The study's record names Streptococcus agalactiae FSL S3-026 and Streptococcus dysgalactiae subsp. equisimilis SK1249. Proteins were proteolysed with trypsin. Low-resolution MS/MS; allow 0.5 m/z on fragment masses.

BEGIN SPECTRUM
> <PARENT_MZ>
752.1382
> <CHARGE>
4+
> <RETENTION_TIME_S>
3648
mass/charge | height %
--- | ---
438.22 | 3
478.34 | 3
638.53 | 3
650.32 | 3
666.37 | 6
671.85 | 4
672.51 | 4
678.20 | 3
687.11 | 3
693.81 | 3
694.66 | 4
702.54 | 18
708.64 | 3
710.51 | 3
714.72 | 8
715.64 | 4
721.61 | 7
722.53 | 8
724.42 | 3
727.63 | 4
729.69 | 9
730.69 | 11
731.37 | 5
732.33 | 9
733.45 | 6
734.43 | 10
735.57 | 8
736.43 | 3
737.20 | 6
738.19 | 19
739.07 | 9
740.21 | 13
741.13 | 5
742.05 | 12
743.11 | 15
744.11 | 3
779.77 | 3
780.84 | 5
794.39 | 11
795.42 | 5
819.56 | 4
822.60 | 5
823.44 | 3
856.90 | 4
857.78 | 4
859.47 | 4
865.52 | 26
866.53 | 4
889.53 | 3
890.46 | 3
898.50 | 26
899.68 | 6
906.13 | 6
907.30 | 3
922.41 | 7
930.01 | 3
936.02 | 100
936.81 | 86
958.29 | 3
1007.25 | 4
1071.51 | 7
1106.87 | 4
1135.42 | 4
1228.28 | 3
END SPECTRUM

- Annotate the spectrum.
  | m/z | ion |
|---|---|
| 438.22 | y4 |
| 666.37 | y6 |
| 794.39 | y8 |
| 865.52 | y9 |
| 898.50 | y26+++ |
| 936.02 | y27+++ |
| 738.19 | b21+++ |
| 1228.28 | b24++ |
| 742.05 | b14-H2O++ |
| 795.42 | y8 iso1 |
| 866.53 | y9 iso1 |

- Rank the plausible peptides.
  TVLVQEVGTNDKDTYHIVGAAGADIFSGK
Est. probability: 0.99
Other possibilities: none in contention

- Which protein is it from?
  Transcription elongation factor GreA (greA, Q8E3U5, Streptococcus agalactiae), residues 92 to 120.

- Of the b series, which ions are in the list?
  b21 and b24.

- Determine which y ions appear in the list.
  y4, y6, y8, y9, y26 and y27.